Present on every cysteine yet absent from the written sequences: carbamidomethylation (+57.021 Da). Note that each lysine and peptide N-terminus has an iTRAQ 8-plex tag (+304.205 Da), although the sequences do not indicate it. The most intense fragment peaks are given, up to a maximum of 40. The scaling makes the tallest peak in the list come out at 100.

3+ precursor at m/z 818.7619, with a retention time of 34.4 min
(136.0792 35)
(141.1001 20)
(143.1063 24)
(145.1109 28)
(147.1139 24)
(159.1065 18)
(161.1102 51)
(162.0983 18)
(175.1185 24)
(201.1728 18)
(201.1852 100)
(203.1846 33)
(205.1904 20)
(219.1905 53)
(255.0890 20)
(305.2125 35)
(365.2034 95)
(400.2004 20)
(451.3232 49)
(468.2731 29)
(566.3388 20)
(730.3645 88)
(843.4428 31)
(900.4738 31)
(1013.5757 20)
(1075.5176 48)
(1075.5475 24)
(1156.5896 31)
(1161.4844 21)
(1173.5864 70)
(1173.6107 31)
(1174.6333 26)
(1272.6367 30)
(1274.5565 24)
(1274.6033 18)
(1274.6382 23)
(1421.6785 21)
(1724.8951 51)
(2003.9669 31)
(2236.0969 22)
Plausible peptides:
1. YFDLGLPYRDQTDDK - 0.99
PTMs: only the fixed ones | Molecular formula: C97[13C]14H168N26[15N]2O34 | Calculated mass: 2453.2688 Da | Error: -2.0 ppm | Bond coverage: 7 of 14 | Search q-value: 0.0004 | Protein's organism: Arachis hypogaea
Marked peaks:
cleaved tag	305.2125
y1	451.3232
b1	468.2731
y2	566.3388
b3	730.3645
b4	843.4428
b5	900.4738
b6	1013.5757
y12	1724.8951
b14	2003.9669

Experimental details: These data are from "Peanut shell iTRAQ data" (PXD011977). Material from Arachis hypogaea was analysed. Sample details: run type: fraction series; material: shell; extract: high-pH reversed-phase peptide fraction; itraq channels: mixed treatment conditions. Digestion enzyme: trypsin. Instrument of acquisition: TripleTOF 5600.